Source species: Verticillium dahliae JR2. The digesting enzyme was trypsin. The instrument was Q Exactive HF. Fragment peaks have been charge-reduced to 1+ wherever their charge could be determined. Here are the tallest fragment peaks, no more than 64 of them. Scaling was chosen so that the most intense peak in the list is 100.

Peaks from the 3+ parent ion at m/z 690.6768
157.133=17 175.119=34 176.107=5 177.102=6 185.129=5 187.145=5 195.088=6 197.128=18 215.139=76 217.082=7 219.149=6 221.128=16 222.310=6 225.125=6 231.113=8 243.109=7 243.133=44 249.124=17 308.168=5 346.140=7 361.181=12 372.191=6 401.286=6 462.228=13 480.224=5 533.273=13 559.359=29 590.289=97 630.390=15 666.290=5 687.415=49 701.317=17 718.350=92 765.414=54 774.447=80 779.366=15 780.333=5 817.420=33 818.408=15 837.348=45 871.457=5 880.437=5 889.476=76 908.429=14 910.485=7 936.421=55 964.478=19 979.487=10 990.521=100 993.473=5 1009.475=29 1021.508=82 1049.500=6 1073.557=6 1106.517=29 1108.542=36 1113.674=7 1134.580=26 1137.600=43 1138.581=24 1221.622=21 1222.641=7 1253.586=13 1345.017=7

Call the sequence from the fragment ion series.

In neutral form, the 3+ precursor at m/z 690.6768 has a mass of 2069.009 Da.

y ladder, starting at 19.018 for water plus a proton, read from the C-terminus:
y1 175.119: +156.101 = R
y? 361.181: +186.062 = maybe W, or A + D, or E + G; order not shown
y? 462.228: +101.047 = T
y? 533.273: +71.045 = A
y? 590.289: +57.016 = G
y? 718.350: +128.061 = Q
y? 817.420: +99.070 = V
y? 964.478: +147.058 = F
y? 1021.508: +57.030 = G
y? 1134.580: +113.072 = L/I
From the last y ion to the intact peptide (MH+): 935.44 = an unassigned stretch

b ions in order from the N-terminus, measured from a proton (1.007):
b2 195.088: +194.081 = maybe G + H; order not shown
b3 308.168: +113.080 = L/I
b5 480.224: +172.056 = maybe D + G; order not shown
b? 666.290: +186.066 = maybe W, or A + D, or E + G; order not shown
b? 780.333: +114.043 = a gap consistent with N, or G + G
b? 837.348: +57.015 = G
b? 936.421: +99.073 = V
b? 1049.500: +113.079 = L/I
b? 1106.517: +57.017 = G
b? 1253.586: +147.069 = F

Putting the steps together: [194.081 Da]L[172.056 Da][186.066 Da][114.043 Da]GVLGFVQGAT[186.062 Da]R. This is not a full sequence. Mass does not tell L from I, so L stands for either.

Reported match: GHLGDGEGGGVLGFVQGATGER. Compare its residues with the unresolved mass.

Gap 194.081 -> GH (194.080)
Gap 172.056 -> GD (172.048)
Gap 186.066 -> GE (186.064)
Gap 114.043 -> GG (114.043)
Gap 186.062 -> GE (186.064)
Peptide mass: 2068.993 Da (calculated).

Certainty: 90%
Ion assignments: 175.119 = y1; 361.181 = y3; 462.228 = y4; 533.273 = y5; 590.289 = y6; 718.350 = y7; 817.420 = y8; 964.478 = y9; 1021.508 = y10; 1134.580 = y11; 195.088 = b2; 308.168 = b3; 480.224 = b5; 666.290 = b7; 780.333 = b9; 837.348 = b10; 936.421 = b11; 1049.500 = b12; 1106.517 = b13; 1253.586 = b14; 701.317 = y7-17